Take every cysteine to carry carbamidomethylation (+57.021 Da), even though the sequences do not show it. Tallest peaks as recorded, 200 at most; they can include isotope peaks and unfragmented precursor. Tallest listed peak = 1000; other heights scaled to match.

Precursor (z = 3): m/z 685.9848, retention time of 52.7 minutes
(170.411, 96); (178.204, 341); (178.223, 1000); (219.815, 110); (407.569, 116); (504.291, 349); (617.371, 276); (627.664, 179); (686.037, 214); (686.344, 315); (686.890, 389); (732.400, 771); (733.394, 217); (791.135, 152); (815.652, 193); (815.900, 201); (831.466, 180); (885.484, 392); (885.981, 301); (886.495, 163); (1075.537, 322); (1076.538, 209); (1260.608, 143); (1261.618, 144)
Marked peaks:
m/z 504.291: y3
m/z 617.371: y4
m/z 732.400: y5
m/z 831.466: y6
m/z 1075.537: y8
m/z 1076.538: y8 iso1
m/z 1260.608: y10
m/z 1261.618: y10 iso1
Interpretation: VGMGSSYNGQDEVDIK[GG]SR
Confidence in the match: 90%
Molecular formula: C83H134N26O33S | Calculated mass: 2054.9327 Da | Precursor error: -0.1 ppm | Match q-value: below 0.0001 | Protein: Alpha-ketoglutarate-dependent dioxygenase FTO (FTO, Q9C0B1) | Organism: Homo sapiens | Stretches of unproven order: V1-N8, G9-Q10, D11-E12, K16-R18

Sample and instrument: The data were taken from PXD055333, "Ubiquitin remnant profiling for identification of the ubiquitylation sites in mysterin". The sample analysed here came from Homo sapiens. The sample: strain: HEK293T; material: cells; genotype: mysterin RING finger mutant (H4014N) overexpression; extract: K-ε-GG ubiquitin remnant peptide enrichment. Protease: trypsin. MS/MS on Orbitrap Fusion Lumos, fragmentation by HCD.